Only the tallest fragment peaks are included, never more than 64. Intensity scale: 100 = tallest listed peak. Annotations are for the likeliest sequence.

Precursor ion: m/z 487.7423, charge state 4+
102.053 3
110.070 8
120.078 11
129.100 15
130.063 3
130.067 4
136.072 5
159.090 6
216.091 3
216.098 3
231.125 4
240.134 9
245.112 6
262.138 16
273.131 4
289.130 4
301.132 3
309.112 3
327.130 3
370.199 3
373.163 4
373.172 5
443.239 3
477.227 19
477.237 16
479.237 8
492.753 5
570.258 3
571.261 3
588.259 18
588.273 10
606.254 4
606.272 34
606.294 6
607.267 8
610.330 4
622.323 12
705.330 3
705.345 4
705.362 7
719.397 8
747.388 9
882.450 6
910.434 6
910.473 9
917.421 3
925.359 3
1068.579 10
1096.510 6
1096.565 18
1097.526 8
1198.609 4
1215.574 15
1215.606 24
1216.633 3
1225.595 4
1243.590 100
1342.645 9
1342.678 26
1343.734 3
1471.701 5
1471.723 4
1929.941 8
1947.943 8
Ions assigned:
* 262.138 = y(2)
* 477.227 = y(4)
* 606.272 = y(5)
* 705.345 = y(6)
* 610.330 = b(6)
* 747.388 = b(7)
* 910.434 = b(8)
* 1096.510 = b(9)
* 1243.590 = b(10)
* 1342.678 = b(11)
* 1471.701 = b(12)
* 245.112 = y(2)-NH3
* 373.172 = y(3)-NH3
* 588.259 = y(5)-H2O
* 479.237 = b(5)-H2O
* 1225.595 = b(10)-H2O
* 719.397 = a(7)
* 882.450 = a(8)
* 1215.606 = a(10)
* 1947.943 = precursor
* 216.098 = SQ internal
* 273.131 = HY-CO internal
* 301.132 = HY internal
* 102.053 = immonium E
* 110.070 = immonium H
* 120.078 = immonium F
* 159.090 = immonium W
* 607.267 = y(5) isotope
* 1097.526 = b(9) isotope
Leading candidate: SGSKHLHYWFVESQKD, probability 99%
PTMs: none; Chemical formula: C89H126N24O26; Calculated monoisotopic mass: 1946.9275 Da; Bonds covered: 8 of 15; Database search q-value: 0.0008; Protein match: Lysosomal protective protein (CTSA, P10619); Residues: 57-72; Species: Homo sapiens; Neutral mass: 1946.940 Da; Order not shown by the fragments: S1-L6, S13-Q14, K15-D16

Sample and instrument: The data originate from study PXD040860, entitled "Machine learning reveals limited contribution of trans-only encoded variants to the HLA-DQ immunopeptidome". Material from Homo sapiens was analysed. Proteolytic digestion was not part of the sample preparation. Data were collected on TripleTOF 5600.